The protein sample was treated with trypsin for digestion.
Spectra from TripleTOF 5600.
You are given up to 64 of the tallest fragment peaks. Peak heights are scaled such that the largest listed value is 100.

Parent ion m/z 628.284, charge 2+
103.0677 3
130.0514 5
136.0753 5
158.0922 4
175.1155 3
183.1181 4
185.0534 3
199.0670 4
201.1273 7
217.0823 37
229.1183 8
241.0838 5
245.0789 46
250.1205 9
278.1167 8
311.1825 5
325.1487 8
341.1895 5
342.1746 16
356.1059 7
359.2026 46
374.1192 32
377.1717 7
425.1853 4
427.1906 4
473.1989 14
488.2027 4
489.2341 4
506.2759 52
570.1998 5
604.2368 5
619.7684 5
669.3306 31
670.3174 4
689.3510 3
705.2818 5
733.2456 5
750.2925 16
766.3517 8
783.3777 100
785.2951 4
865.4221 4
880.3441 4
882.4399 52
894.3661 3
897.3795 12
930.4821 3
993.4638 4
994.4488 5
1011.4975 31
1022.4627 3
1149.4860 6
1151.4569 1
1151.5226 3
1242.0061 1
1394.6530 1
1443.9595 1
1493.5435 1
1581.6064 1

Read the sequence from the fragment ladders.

The uncharged mass of the precursor at m/z 628.284 (2+) is 1254.553 Da.

With water plus a proton (19.018) as the starting point, the y ladder from the C-terminus reads:
y1 175.1155: +156.0977 = R
y3 359.2026: +184.0871 = possibly P + S
y4 506.2759: +147.0733 = F
y5 669.3306: +163.0547 = Y
y6 783.3777: +114.0471 = N
y7 882.4399: +99.0622 = V
y8 1011.4975: +129.0576 = E
What remains between the final y ion and the whole peptide (MH+)? 244.06 = possibly D + E

b ladder, starting at 1.007 for a proton, read from the N-terminus:
b2 245.0789: +244.0716 = possibly D + E, or M(+15.99) + P
b3 374.1192: +129.0403 = E
b? 750.2925: +376.1733 = residues not identified by this step
b? 897.3795: +147.0870 = F
Last b ion to MH+ minus water: 340.17 = residues not identified by this step

Together the steps give {244.0716}EVNYF{184.0871}R, with each open stretch written as its mass.

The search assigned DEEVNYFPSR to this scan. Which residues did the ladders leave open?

244.0716 = DE (calculated 244.070)
184.0871 = PS (calculated 184.085)
Its calculated mass is 1254.552 Da, and the precursor gives 1254.553.

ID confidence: high, 99%
Labelled peaks: 136.0753 Y immonium, 158.0922 y1-NH3+, 175.1155 y1+, 217.0823 a2+, 229.1183 internal-EV, 245.0789 b2+, 341.1895 y3-H2O+, 342.1746 y3-NH3+, 356.1059 b3-H2O+, 359.2026 y3+, 374.1192 b3+, 506.2759 y4+, 570.1998 b5-NH3+, 619.7684 prec-NH3++, 669.3306 y5+, 750.2925 b6+, 766.3517 y6-NH3+, 783.3777 y6+, 865.4221 y7-NH3+, 880.3441 b7-NH3+, 882.4399 y7+, 897.3795 b7+, 993.4638 y8-H2O+, 994.4488 y8-NH3+, 1011.4975 y8+